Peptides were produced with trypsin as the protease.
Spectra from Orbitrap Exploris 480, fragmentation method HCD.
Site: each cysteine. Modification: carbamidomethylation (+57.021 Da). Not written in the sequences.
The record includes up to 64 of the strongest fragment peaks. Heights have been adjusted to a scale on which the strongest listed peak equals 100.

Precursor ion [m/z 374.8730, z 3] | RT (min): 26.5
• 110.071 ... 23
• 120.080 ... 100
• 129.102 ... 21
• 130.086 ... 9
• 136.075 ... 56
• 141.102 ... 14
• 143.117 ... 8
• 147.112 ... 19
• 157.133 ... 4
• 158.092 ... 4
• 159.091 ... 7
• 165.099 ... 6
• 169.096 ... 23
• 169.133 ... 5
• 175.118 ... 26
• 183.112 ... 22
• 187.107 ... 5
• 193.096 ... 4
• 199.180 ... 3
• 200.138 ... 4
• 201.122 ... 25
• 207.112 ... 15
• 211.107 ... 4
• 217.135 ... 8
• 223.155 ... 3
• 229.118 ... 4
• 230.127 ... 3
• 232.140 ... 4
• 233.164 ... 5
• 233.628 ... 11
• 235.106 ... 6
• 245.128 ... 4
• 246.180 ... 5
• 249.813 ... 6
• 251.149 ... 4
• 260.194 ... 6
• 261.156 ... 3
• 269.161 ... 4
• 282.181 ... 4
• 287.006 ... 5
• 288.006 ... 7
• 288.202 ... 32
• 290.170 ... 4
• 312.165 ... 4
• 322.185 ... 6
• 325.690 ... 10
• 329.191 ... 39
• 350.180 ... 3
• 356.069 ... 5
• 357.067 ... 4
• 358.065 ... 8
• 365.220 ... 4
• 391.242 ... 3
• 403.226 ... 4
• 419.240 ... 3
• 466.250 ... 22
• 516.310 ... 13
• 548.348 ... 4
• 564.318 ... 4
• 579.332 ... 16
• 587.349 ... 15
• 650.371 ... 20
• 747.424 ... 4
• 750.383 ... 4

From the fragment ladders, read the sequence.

The uncharged mass of the precursor at m/z 374.8730 (3+) is 1121.597 Da.

The y ions, taken from the C-terminus, build up from water plus a proton (19.018):
y1 175.118: +156.100 = R
y2 232.140: +57.022 = G
y3 329.191: +97.051 = P
y4 466.250: +137.059 = H
y5 579.332: +113.082 = L/I
y6 650.371: +71.039 = A
y7 747.424: +97.053 = P
Difference between MH+ and the last y ion: 375.18 = a gap, not read here

Result: [gap 375.18]PALHPGR, incomplete where a mass is shown. Mass does not tell L from I, so L stands for either.

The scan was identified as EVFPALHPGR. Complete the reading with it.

375.18: EVF, 375.179 by calculation
Calculated mass 1121.598 Da; observed 1121.597 Da.

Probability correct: 0.99
Annotated peaks:
m/z 110.07: imm. H
m/z 120.08: imm. F
m/z 141.10: internal PA-CO
m/z 158.09: y1-NH3+
m/z 165.10: y3++
m/z 169.10: internal PA
m/z 175.12: y1+
m/z 201.12: a2+
m/z 211.11: b2-H2O+
m/z 217.14: internal FP-CO
m/z 223.16: internal LH-CO
m/z 229.12: b2+
m/z 232.14: y2+
m/z 233.63: y4++
m/z 245.13: internal FP
m/z 249.81: y7+++
m/z 251.15: internal LH
m/z 282.18: internal PAL
m/z 290.17: y5++
m/z 312.17: y3-NH3+
m/z 322.19: internal ALH
m/z 325.69: y6++
m/z 329.19: y3+
m/z 419.24: internal PALH
m/z 466.25: y4+
m/z 579.33: y5+
m/z 650.37: y6+
m/z 747.42: y7+